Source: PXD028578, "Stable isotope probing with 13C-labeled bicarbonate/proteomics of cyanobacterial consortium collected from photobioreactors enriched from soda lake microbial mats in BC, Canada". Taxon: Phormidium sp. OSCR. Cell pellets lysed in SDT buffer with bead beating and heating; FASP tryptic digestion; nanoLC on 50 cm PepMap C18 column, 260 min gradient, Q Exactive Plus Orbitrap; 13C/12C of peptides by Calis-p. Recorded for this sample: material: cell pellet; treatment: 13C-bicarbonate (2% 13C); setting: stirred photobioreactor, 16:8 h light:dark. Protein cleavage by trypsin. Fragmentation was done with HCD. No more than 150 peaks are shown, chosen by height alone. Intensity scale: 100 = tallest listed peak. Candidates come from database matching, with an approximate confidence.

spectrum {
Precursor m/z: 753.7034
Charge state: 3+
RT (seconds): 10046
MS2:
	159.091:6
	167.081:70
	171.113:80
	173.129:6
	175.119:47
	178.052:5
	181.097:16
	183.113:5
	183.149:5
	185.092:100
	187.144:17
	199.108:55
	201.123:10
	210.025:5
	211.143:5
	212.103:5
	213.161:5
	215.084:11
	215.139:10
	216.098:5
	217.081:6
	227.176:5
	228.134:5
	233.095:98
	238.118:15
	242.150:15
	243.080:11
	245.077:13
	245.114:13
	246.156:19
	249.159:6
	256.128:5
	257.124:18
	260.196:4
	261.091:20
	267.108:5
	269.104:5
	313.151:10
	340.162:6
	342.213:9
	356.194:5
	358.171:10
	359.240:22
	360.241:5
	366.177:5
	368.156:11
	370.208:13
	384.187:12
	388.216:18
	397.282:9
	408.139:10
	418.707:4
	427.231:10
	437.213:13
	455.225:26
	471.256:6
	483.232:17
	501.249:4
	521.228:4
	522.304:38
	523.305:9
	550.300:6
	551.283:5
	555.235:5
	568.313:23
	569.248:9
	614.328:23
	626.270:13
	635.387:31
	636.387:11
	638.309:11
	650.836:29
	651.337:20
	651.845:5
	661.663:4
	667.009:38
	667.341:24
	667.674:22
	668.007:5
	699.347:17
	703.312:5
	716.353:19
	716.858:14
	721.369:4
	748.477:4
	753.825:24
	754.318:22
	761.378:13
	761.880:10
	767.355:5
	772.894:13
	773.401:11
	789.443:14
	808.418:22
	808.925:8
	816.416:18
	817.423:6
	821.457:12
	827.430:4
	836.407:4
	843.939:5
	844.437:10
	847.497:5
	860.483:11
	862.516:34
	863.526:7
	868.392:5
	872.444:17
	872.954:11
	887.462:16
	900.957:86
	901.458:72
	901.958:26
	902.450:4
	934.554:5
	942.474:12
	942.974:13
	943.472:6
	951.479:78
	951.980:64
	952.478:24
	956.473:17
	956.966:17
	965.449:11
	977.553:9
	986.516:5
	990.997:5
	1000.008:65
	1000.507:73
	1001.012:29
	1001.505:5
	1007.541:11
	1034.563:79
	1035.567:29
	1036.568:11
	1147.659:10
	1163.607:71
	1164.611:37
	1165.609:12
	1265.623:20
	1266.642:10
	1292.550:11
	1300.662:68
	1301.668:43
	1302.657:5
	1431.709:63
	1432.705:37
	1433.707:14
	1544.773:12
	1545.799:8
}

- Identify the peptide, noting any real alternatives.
  EMPTGGAAIMHEGDNLLYLAR [high]

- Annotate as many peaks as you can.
  PT-CO internal: 171.113
y1: 175.119
PT-H2O internal: 181.097
PT internal: 199.108
TGG internal: 216.098
LL internal: 227.176
NL internal: 228.134
a2: 233.095
PTG-H2O internal: 238.118
b2-H2O: 243.080
y2: 246.156
PTG internal: 256.128
GGAA internal: 257.124
b2: 261.091
HE internal: 267.108
PTGG internal: 313.151
y3-NH3: 342.213
y3: 359.240
y3 isotope: 360.241
PTGGA internal: 384.187
PTGGAA internal: 455.225
y4: 522.304
y4 isotope: 523.305
y5: 635.387
y5 isotope: 636.387
y11^2+: 650.836
y11^2+ isotope: 651.337
y19^3+: 667.009
y19^3+ isotope: 667.341
y19^3+ 2nd isotope: 667.674
y19^3+ 3rd isotope: 668.007
y12^2+: 716.353
y12^2+ isotope: 716.858
y6: 748.477
y13^2+: 772.894
y13^2+ isotope: 773.401
y14^2+: 808.418
y14^2+ isotope: 808.925
y15^2+: 843.939
y7: 862.516
y7 isotope: 863.526
y16^2+: 872.444
y17^2+: 900.957
y17^2+ isotope: 901.458
y17^2+ 2nd isotope: 901.958
y18-H2O^2+: 942.474
y18-H2O^2+ isotope: 942.974
y18-H2O^2+ 2nd isotope: 943.472
y18^2+: 951.479
y18^2+ isotope: 951.980
y18^2+ 2nd isotope: 952.478
y19-H2O^2+: 990.997
y19^2+: 1000.008
y19^2+ isotope: 1000.507
y19^2+ 2nd isotope: 1001.012
y19^2+ 3rd isotope: 1001.505
y9: 1034.563
y9 isotope: 1035.567
y9 2nd isotope: 1036.568
y10: 1163.607
y10 isotope: 1164.611
y10 2nd isotope: 1165.609
y11: 1300.662
y11 isotope: 1301.668
y12: 1431.709
y12 isotope: 1432.705
y12 2nd isotope: 1433.707